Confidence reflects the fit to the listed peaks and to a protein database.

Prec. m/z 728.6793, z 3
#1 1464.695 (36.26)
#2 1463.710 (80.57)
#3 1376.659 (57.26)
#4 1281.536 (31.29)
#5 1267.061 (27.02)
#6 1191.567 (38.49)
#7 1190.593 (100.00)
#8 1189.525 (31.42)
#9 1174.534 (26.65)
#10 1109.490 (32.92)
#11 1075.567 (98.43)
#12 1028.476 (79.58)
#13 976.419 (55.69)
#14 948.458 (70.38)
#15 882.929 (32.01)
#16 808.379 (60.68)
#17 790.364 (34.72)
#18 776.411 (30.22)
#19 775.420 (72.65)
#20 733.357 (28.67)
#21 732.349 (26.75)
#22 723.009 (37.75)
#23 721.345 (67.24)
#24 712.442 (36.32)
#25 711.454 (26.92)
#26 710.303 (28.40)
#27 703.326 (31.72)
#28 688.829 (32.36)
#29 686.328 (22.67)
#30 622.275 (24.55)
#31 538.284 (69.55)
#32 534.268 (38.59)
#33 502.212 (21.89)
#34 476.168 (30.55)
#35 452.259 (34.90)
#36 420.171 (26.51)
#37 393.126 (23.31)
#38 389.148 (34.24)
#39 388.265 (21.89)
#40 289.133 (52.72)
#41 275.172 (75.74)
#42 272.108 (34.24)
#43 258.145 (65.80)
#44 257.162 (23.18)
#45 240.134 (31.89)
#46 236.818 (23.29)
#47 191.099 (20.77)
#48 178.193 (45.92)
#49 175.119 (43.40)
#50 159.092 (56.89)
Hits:
* KC[+57.0215]MTTVSWDGDKLQC[+57.0215]VQK [99%]
PTMs: carbamidomethylation on C2 and carbamidomethylation on C15; Elemental formula: C91H150N26O30S3; Error: -0.6 ppm; Protein's organism: Homo sapiens; Neutral mass: 2183.016 Da
Peaks accounted for: y2 +QK 275.172, y4 +C[+57.0215]V 534.268, y6 +LQ 775.420, y7++ +K 452.259, y9 +GD 1075.567, y9++ 538.284, y10 +D 1190.593, y11 +W 1376.659, y11++ 688.829, y12 +S 1463.710, y12++ 732.349, y15++ +TTV 882.929, y16++ +M 948.458, y17++ +C[+57.0215] 1028.476, b2 +KC[+57.0215] 289.133, b3 +M 420.171, b5 +TT 622.275, b6 +V 721.345, b7 +S 808.379, b9 +WD 1109.490, b11 +GD 1281.536, y2-H2O 257.162, y2-NH3 258.145, b2-NH3 272.108, b6-H2O 703.326, b7-H2O 790.364, b8-H2O 976.419, parent-NH3+++ 723.009, internal SWD 389.148, internal C[+57.0215]MT 393.126, W immonium 159.092

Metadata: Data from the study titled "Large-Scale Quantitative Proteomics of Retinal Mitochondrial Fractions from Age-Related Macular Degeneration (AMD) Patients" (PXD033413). The sample under study is from Homo sapiens. Experimental condition: material: retinal pigment epithelium, organelle-enriched fraction; clinical group: no AMD (Minnesota Grading System stage 1). The proteins had been digested by trypsin. Recorded on Orbitrap Fusion Lumos.